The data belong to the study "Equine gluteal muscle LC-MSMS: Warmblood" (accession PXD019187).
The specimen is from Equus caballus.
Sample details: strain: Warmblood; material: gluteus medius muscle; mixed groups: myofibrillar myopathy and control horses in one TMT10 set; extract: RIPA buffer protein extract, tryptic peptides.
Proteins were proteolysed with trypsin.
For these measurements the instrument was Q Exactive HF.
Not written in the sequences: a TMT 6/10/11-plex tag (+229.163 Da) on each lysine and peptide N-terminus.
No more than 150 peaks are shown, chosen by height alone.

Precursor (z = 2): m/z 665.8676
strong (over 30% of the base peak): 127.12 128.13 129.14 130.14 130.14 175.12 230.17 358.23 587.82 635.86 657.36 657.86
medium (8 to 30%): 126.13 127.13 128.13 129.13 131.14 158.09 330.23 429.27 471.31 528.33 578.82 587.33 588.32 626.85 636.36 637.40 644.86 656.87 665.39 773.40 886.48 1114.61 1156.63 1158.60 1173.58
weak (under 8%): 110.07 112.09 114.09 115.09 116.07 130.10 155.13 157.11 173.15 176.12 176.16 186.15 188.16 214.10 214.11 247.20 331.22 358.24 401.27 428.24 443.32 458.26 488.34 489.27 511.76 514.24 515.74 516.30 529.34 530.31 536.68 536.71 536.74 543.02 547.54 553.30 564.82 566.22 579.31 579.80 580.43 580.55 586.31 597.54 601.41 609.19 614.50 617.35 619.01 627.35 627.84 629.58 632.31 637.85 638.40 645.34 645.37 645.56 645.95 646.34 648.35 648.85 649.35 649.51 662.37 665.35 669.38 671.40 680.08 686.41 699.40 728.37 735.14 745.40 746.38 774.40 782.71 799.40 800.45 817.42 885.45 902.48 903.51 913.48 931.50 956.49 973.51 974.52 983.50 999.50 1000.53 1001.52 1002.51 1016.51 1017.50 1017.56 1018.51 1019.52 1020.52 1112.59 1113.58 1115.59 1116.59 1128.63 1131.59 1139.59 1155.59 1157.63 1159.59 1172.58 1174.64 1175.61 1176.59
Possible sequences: {"QASEQLNRR": "very high"}
PTMs: only the fixed ones
Precursor mass error: -8.2 ppm
Share of listed intensity explained: 57%
Backbone bonds with an ion: 8 of 8
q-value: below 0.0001
Protein's organism: Equus caballus
Residues whose order the peaks leave open: none
Explained peaks: 112.09 is Imm-R-NH3, 126.13 is reporter ion, 127.12 is reporter ion, 127.13 is reporter ion, 128.13 is reporter ion, 128.13 is reporter ion, 129.13 is reporter ion, 129.14 is reporter ion, 130.14 is reporter ion, 130.14 is reporter ion, 131.14 is reporter ion, 157.11 is y1-H2O+, 158.09 is y1-NH3+, 175.12 is y1+, 176.12 is y1+ isotope, 230.17 is intact tag, 330.23 is a1+, 331.22 is y2+, 358.23 is b1+, 401.27 is a2+, 428.24 is y3-NH3+, 429.27 is b2+, 516.30 is b3+, 578.82 is b8++, 617.35 is a4+, 645.34 is b4+, 656.87 is precursor-H2O++, 657.36 is precursor-NH3++, 657.86 is precursor-NH3++ isotope, 669.38 is y5-NH3+, 686.41 is y5+, 745.40 is a5+, 773.40 is b5+, 774.40 is b5+ isotope, 885.45 is y7-NH3+, 886.48 is b6+, 902.48 is y7+, 956.49 is y8-NH3+, 973.51 is y8+, 974.52 is y8+ isotope, 983.50 is b7-NH3+, 1000.53 is b7+, 1128.63 is a8+, 1139.59 is b8-NH3+, 1156.63 is b8+, 1157.63 is b8+ isotope